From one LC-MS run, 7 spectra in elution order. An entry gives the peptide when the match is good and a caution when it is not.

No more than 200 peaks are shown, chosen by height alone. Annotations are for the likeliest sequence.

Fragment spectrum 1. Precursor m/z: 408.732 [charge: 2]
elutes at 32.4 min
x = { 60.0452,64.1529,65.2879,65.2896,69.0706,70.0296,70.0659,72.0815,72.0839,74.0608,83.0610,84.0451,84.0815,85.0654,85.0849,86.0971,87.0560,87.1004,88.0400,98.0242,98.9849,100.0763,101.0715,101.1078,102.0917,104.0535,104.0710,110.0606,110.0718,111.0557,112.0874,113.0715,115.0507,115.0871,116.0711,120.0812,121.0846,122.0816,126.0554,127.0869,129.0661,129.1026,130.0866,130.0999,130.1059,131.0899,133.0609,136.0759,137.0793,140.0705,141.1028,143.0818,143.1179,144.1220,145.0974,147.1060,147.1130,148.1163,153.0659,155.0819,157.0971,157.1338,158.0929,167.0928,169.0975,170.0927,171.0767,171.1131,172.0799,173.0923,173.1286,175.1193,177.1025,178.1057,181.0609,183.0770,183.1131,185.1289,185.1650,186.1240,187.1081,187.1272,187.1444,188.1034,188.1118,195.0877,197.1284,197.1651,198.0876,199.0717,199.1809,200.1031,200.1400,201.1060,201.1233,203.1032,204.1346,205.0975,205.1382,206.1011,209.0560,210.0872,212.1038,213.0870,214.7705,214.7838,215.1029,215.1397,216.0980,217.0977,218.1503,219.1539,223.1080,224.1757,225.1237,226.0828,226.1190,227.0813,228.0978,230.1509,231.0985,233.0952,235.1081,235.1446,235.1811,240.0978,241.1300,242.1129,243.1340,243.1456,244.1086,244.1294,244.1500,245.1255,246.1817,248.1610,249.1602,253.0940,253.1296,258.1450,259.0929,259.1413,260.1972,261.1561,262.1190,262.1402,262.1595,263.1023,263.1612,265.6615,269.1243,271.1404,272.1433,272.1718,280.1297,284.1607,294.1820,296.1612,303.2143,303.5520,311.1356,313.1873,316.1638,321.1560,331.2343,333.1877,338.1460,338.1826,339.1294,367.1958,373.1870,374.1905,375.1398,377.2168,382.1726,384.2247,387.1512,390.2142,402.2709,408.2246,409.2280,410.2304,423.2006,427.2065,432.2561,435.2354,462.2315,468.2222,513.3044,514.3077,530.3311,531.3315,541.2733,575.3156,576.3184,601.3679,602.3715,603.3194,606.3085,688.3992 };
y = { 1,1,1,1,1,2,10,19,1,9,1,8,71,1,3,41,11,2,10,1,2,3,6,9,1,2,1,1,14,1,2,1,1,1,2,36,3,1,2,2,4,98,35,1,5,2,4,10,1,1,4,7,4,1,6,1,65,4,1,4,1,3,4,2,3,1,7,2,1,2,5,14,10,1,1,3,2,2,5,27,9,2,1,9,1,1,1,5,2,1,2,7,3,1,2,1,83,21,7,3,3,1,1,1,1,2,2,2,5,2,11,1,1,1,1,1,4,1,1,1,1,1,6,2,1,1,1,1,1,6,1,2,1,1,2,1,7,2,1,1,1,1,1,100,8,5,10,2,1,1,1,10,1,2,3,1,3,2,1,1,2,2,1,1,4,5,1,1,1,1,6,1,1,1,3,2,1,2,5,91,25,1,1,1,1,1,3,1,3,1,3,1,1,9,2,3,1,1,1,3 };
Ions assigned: 74.0608 -> immonium T; 84.0451 -> immonium Q-NH3; 84.0815 -> immonium K-NH3; 85.0849 -> immonium K-NH3 isotope; 86.0971 -> immonium L/I; 87.0560 -> a1; 87.1004 -> immonium L/I isotope; 101.0715 -> immonium Q; 101.1078 -> immonium K; 129.1026 -> y1-H2O; 130.0866 -> y1-NH3; 130.1059 -> y1-H2O isotope; 131.0899 -> y1-NH3 isotope; 147.1130 -> y1; 148.1163 -> y1 isotope; 188.1034 -> a2; 198.0876 -> b2-H2O; 199.0717 -> b2-NH3; 200.1400 -> y2-H2O; 201.1233 -> y2-NH3; 216.0980 -> b2; 218.1503 -> y2; 219.1539 -> y2 isotope; 259.1413 -> a3; 269.1243 -> b3-H2O; 271.1404 -> internal-AQA; 272.1433 -> internal-AQA isotope; 313.1873 -> internal-QAI; 331.2343 -> y3; 384.2247 -> internal-AQAI; 402.2709 -> y4; 468.2222 -> b5-H2O; 513.3044 -> y5-NH3; 514.3077 -> y5-NH3 isotope; 530.3311 -> y5; 531.3315 -> y5 isotope; 601.3679 -> y6; 602.3715 -> y6 isotope
Plausible peptides: {"NTAQAIAK": "90%"}
Elemental formula: C34H61N11O12 | Measured neutral mass: 815.449 Da

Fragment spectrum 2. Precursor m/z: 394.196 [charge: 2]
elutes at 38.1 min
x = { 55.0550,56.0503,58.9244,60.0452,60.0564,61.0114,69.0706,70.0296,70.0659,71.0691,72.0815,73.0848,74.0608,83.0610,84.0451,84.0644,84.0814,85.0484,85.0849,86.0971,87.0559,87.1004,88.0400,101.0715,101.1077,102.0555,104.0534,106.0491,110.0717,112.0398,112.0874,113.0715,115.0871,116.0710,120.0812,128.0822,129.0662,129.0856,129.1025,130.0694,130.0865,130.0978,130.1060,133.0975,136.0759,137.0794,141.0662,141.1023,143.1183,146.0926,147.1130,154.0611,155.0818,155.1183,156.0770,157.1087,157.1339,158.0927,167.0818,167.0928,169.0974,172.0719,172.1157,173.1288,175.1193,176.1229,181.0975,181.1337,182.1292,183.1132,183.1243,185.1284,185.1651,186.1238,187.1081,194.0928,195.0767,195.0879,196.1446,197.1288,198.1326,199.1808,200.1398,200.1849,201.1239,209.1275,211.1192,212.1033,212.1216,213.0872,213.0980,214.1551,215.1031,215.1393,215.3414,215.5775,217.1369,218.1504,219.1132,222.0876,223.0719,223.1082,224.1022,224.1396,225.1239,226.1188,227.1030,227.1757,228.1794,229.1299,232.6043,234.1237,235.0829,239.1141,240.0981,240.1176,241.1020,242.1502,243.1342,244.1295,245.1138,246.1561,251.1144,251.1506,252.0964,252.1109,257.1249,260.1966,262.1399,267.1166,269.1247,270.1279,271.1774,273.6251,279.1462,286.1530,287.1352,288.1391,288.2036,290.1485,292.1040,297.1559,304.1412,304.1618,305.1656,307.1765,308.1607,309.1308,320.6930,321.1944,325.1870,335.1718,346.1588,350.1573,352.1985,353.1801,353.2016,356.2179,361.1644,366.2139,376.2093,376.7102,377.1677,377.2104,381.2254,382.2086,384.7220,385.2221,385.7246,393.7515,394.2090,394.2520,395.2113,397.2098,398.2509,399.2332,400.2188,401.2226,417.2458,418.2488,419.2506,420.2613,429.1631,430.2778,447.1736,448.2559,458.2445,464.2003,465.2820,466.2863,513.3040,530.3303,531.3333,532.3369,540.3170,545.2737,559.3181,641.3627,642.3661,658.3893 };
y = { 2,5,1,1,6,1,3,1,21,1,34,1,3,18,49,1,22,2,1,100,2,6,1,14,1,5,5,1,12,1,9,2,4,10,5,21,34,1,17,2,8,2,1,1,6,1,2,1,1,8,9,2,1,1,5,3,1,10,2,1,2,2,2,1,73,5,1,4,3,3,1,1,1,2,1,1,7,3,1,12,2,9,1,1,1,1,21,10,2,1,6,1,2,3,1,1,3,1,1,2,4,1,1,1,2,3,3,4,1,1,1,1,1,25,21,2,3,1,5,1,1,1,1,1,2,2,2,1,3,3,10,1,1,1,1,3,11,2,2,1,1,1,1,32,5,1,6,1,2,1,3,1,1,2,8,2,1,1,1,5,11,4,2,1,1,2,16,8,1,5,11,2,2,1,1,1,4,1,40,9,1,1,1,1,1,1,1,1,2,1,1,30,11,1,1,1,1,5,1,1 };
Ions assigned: none
Plausible peptides: no peptide assigned
Measured neutral mass: 786.377 Da

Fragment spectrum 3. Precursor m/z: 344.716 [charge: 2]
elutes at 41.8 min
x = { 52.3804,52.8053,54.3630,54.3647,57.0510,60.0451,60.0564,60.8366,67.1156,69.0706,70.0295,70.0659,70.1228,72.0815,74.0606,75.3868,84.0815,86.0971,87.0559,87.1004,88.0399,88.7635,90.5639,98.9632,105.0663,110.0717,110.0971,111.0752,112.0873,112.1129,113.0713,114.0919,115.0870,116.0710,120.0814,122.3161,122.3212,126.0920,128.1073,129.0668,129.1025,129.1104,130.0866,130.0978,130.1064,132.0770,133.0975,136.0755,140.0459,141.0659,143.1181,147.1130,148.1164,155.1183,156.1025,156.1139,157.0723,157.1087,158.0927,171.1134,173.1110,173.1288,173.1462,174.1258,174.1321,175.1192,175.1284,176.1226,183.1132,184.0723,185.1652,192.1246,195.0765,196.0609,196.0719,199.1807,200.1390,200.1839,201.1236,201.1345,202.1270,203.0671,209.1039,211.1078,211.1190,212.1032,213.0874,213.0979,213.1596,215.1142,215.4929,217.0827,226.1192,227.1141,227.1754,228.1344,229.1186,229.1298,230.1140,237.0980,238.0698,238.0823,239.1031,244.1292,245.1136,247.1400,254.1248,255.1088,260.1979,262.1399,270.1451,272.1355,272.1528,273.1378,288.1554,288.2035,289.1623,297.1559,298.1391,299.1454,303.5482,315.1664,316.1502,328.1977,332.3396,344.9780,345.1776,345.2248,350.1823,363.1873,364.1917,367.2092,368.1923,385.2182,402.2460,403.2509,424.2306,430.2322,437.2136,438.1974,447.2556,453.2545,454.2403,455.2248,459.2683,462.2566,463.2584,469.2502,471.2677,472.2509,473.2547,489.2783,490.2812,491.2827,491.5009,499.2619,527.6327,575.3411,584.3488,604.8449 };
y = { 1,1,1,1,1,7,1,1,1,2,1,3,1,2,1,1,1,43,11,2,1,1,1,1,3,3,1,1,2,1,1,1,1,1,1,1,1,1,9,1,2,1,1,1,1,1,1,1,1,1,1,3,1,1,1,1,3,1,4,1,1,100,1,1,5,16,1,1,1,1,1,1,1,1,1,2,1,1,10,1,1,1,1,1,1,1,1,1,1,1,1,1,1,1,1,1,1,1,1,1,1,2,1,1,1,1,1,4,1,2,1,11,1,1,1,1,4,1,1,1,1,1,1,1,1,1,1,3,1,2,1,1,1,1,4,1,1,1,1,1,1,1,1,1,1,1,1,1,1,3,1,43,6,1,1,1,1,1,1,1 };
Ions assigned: none
Plausible peptides: no reliable match
Measured neutral mass: 687.417 Da

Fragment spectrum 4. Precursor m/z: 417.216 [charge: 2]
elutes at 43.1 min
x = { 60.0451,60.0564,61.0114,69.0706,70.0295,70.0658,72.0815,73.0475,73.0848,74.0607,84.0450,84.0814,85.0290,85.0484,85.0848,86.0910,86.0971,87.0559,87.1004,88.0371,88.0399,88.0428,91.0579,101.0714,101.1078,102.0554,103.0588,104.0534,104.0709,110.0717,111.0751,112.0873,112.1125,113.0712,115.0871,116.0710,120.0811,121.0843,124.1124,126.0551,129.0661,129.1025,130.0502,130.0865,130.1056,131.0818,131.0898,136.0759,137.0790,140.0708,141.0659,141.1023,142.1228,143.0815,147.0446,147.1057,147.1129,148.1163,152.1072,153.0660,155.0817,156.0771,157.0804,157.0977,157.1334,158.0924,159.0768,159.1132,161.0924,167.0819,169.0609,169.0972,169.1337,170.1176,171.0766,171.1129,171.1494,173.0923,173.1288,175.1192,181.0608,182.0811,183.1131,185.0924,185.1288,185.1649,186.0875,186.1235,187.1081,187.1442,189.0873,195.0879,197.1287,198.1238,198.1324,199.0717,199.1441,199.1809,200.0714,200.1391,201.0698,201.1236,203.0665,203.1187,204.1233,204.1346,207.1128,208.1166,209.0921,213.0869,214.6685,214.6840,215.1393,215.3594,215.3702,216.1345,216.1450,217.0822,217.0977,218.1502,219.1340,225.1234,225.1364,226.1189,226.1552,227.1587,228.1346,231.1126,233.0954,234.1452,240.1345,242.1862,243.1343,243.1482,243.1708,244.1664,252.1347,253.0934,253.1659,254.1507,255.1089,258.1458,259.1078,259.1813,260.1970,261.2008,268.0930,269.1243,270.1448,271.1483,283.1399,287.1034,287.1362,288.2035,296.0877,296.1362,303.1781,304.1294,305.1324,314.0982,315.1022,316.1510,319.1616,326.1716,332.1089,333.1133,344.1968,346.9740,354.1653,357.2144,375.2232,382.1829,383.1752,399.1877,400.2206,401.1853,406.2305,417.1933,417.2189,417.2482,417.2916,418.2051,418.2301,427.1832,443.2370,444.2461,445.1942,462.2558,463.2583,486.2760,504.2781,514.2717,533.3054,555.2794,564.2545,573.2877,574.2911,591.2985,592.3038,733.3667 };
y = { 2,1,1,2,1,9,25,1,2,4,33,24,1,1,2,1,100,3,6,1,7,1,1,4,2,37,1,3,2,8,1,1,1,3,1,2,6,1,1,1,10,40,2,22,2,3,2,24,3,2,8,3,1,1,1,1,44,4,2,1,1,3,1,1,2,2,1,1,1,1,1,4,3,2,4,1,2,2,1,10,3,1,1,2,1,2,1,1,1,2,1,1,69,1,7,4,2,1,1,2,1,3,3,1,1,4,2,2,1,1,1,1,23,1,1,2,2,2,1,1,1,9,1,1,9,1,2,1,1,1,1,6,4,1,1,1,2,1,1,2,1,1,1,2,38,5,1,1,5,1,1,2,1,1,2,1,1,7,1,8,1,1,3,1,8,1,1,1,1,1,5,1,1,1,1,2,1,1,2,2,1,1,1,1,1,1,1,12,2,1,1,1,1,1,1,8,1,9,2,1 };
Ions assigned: 60.0451 -> immonium S; 84.0450 -> immonium E-H2O; 84.0814 -> immonium K-NH3; 85.0484 -> immonium E-H2O isotope; 85.0848 -> immonium K-NH3 isotope; 86.0971 -> immonium L/I; 87.1004 -> immonium L/I isotope; 88.0399 -> immonium D; 101.1078 -> immonium K; 102.0554 -> a1; 103.0588 -> a1 isotope; 129.1025 -> y1-H2O; 130.0865 -> y1-NH3; 130.1056 -> y1-H2O isotope; 131.0898 -> y1-NH3 isotope; 147.1129 -> y1; 148.1163 -> y1 isotope; 189.0873 -> internal-ES-CO; 199.0717 -> internal-ES-H2O; 203.0665 -> internal-SD; 215.1393 -> a2; 217.0822 -> internal-ES; 225.1234 -> b2-H2O; 242.1862 -> y2-H2O; 243.1343 -> b2; 243.1708 -> y2-NH3; 260.1970 -> y2; 261.2008 -> y2 isotope; 314.0982 -> internal-ESD-H2O; 315.1022 -> internal-ESD-H2O isotope; 316.1510 -> internal-SDL; 332.1089 -> internal-ESD; 333.1133 -> internal-ESD isotope; 354.1653 -> b3-H2O; 357.2144 -> y3-H2O; 375.2232 -> y3; 417.2189 -> p²⁺; 444.2461 -> y4-H2O; 445.1942 -> internal-LESD; 462.2558 -> y4; 463.2583 -> y4 isotope; 573.2877 -> y5-H2O; 574.2911 -> y5-H2O isotope; 591.2985 -> y5; 592.3038 -> y5 isotope
Plausible peptides: {"ELESDLK": "80%"}
Measured neutral mass: 832.417 Da

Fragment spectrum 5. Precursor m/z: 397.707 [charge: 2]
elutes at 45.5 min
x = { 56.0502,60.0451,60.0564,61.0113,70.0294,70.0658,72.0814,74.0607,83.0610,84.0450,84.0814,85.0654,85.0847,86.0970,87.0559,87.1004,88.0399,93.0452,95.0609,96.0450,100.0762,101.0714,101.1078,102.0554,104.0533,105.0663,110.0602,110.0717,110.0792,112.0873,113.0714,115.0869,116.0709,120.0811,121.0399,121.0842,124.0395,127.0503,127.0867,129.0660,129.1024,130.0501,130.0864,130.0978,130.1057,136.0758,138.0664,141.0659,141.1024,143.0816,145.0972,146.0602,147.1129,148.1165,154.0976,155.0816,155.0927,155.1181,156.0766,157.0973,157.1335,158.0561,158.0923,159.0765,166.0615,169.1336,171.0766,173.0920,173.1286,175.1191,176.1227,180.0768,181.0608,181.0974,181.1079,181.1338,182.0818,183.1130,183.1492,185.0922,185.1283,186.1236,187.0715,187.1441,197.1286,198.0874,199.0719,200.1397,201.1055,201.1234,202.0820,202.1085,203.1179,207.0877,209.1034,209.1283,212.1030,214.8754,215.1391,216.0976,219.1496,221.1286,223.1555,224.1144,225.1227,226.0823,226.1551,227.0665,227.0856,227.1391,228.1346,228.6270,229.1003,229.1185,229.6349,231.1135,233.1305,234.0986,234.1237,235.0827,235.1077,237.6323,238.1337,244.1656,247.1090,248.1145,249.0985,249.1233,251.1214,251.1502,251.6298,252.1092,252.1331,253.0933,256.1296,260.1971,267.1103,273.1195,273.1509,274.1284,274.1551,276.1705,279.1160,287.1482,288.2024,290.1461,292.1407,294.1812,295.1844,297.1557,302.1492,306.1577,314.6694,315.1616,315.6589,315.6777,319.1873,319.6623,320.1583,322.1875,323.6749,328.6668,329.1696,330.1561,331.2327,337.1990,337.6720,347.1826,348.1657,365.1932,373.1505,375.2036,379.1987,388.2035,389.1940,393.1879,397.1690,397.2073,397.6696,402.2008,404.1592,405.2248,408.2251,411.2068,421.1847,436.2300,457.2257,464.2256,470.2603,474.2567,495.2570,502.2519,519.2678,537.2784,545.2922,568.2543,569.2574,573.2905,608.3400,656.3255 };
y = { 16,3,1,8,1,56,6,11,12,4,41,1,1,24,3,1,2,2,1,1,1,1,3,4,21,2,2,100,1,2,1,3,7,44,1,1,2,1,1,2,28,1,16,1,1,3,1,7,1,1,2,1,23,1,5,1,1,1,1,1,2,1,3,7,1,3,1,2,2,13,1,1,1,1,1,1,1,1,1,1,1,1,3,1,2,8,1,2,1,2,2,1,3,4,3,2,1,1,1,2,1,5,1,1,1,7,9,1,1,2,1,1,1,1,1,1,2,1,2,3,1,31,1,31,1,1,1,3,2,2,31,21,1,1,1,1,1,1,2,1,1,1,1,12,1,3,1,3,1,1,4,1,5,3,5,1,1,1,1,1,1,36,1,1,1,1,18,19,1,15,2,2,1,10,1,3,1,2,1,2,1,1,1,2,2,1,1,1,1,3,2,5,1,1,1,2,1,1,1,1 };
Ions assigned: 60.0451 -> immonium S; 84.0450 -> immonium E-H2O; 84.0814 -> immonium K-NH3; 85.0847 -> immonium K-NH3 isotope; 86.0970 -> immonium L/I; 87.0559 -> immonium N; 87.1004 -> immonium L/I isotope; 101.1078 -> immonium K; 102.0554 -> immonium E; 120.0811 -> immonium F; 121.0842 -> immonium F isotope; 129.1024 -> y1-H2O; 130.0864 -> y1-NH3; 147.1129 -> y1; 148.1165 -> y1 isotope; 159.0765 -> a2; 187.0715 -> b2; 276.1705 -> y2-H2O; 294.1812 -> y2; 295.1844 -> y2 isotope; 389.1940 -> p-NH3²⁺; 408.2251 -> y3; 495.2570 -> y4; 608.3400 -> y5
Plausible peptides: {"GELSNFK": "35%"}
Measured neutral mass: 793.399 Da

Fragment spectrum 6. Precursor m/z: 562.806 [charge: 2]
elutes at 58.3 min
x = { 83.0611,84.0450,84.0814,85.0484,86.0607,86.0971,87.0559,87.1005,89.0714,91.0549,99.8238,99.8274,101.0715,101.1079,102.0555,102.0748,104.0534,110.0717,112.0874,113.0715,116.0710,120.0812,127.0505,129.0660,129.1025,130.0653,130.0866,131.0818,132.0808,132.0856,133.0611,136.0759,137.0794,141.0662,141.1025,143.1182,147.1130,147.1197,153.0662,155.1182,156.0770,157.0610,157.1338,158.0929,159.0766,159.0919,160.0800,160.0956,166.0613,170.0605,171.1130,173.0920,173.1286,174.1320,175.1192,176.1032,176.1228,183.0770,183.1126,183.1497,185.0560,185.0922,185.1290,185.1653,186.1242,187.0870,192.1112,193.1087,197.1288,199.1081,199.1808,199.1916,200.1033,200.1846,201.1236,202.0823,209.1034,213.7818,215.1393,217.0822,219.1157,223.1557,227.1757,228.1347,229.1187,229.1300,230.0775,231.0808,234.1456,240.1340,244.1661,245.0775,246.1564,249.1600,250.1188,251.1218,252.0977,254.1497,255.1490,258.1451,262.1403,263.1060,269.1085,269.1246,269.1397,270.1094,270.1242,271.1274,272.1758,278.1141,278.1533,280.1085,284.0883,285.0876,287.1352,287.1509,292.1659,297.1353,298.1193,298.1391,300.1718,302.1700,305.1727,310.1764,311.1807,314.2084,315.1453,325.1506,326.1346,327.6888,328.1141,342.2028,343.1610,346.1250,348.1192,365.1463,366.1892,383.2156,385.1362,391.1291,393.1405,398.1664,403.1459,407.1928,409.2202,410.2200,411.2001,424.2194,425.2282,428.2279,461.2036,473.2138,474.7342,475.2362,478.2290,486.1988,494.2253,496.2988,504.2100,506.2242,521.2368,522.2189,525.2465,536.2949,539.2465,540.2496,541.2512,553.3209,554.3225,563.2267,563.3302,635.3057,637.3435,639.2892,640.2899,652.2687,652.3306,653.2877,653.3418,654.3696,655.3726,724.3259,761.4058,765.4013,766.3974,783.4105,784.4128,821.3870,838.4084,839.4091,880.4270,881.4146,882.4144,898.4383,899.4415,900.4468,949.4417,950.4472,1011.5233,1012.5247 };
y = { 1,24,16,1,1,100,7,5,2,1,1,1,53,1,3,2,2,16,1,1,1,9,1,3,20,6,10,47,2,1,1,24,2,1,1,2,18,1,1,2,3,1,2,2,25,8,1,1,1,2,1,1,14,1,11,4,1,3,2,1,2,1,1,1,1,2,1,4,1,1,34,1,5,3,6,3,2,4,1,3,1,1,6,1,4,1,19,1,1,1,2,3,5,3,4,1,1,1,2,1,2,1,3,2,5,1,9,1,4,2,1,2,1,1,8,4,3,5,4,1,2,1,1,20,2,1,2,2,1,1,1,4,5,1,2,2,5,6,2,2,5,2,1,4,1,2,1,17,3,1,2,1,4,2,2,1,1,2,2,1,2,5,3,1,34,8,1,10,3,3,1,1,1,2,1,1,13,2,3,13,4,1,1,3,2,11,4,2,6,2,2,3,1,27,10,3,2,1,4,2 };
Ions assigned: 84.0450 -> immonium E-H2O; 85.0484 -> immonium E-H2O isotope; 86.0971 -> immonium L/I; 87.1005 -> immonium L/I isotope; 101.0715 -> immonium Q; 102.0555 -> immonium E; 102.0748 -> immonium Q isotope; 110.0717 -> immonium H; 112.0874 -> immonium R-NH3; 158.0929 -> y1-NH3; 175.1192 -> y1; 176.1228 -> y1 isotope; 201.1236 -> a2; 229.1187 -> b2; 314.2084 -> a3; 327.6888 -> y5²⁺; 342.2028 -> b3; 536.2949 -> y4-NH3; 553.3209 -> y4; 554.3225 -> y4 isotope; 637.3435 -> y5-NH3; 654.3696 -> y5; 655.3726 -> y5 isotope; 765.4013 -> y6-H2O; 783.4105 -> y6; 784.4128 -> y6 isotope; 1011.5233 -> y8; 1012.5247 -> y8 isotope
Plausible peptides: {"IDLETLQHR": "80%"}
Measured neutral mass: 1123.597 Da

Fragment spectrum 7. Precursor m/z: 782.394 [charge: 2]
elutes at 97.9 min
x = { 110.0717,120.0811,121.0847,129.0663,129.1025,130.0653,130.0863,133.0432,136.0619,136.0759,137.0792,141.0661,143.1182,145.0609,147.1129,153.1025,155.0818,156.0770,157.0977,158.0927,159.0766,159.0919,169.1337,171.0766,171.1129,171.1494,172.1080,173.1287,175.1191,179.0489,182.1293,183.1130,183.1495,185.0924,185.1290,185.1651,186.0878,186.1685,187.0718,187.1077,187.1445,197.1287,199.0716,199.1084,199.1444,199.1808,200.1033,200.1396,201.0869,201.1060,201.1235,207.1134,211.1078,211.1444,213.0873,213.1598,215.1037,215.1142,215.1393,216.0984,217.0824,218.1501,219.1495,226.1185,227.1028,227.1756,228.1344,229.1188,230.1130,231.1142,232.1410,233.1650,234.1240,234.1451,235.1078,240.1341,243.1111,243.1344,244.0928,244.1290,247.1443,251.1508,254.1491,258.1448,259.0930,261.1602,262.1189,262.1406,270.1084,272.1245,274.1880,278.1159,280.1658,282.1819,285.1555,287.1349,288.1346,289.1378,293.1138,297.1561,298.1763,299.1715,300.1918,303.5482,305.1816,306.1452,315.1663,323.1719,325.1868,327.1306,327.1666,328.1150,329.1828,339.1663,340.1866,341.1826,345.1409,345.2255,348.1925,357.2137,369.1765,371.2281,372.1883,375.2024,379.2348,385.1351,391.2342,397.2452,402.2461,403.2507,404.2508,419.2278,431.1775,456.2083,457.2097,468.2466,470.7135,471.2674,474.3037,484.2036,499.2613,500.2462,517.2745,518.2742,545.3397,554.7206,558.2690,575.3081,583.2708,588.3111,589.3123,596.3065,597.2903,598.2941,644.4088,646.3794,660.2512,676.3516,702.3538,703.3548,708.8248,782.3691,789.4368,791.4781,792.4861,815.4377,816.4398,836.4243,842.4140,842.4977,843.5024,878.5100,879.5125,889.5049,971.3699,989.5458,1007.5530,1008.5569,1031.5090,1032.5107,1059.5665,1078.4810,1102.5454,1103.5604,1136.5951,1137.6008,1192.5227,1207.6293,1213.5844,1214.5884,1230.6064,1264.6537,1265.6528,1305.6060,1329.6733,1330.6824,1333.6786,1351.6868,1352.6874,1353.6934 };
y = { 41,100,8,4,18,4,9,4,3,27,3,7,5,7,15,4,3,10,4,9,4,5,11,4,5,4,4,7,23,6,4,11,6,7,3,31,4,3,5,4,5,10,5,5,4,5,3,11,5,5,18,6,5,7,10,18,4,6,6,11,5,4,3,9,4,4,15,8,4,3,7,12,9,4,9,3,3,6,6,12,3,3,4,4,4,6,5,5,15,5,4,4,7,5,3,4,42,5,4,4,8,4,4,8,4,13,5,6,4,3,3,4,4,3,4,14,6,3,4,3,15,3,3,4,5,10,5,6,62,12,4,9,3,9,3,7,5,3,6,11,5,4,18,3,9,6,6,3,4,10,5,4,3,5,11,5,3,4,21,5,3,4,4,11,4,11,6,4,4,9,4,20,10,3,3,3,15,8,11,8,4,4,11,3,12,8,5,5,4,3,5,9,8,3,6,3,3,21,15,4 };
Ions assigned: none
Plausible peptides: unassigned
Measured neutral mass: 1562.773 Da

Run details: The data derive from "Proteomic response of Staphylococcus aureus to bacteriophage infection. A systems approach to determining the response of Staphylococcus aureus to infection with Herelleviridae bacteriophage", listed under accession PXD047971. In terms of species, the sample is from Staphylococcus aureus. Recorded for this sample: strain: SA191REV (sequence type 239); material: cells; medium: LB. The enzyme used for digestion was trypsin. MS used: Q Exactive HF.